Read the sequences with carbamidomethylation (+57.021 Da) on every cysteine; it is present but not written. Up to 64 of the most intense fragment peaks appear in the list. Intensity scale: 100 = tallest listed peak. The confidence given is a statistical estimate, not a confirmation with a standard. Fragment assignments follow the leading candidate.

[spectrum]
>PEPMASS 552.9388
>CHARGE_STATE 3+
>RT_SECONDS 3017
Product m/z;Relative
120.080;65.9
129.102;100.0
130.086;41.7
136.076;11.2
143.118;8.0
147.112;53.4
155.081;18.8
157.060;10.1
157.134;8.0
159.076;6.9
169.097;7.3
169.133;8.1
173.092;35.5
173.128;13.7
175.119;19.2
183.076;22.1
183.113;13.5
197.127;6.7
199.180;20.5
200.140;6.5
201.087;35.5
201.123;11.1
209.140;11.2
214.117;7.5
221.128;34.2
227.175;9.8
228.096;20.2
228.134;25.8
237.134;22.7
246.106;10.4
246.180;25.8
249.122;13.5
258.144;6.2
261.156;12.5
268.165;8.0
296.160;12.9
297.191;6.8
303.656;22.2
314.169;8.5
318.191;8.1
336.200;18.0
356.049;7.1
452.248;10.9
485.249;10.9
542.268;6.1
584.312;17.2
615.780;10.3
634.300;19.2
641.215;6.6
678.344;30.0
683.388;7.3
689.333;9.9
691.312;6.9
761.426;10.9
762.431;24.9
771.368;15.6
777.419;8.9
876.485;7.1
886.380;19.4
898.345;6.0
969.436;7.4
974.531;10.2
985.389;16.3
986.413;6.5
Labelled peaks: {"y1-H2O": 129.10, "y1-NH3": 130.09, "y1": 147.11, "a2": 173.09, "b2-H2O": 183.08, "b2": 201.09, "internal SSA-H2O": 228.10, "internal SSA": 246.11, "y2": 246.18, "internal SAV": 258.14, "b3-H2O": 296.16, "b3": 314.17, "y12++": 615.78, "y6": 634.30, "y7": 771.37, "y8": 886.38}
Candidate peptides:
* EALLSSAVDHGSDEVK (confidence 0.99)
PTMs: none | Formula: C69H113N19O28 | Monoisotopic mass: 1655.8002 Da | Explained intensity: 40% | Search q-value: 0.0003 | Neutral mass: 1655.795 Da | Order not fixed by the main ion series: E1-A2, S5-V8, G11-E14

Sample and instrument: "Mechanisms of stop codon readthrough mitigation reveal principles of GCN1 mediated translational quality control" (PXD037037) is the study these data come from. The study covers Caenorhabditis elegans and Homo sapiens. The digesting enzyme was trypsin. The spectra come from Q Exactive HF, and fragmentation was by HCD.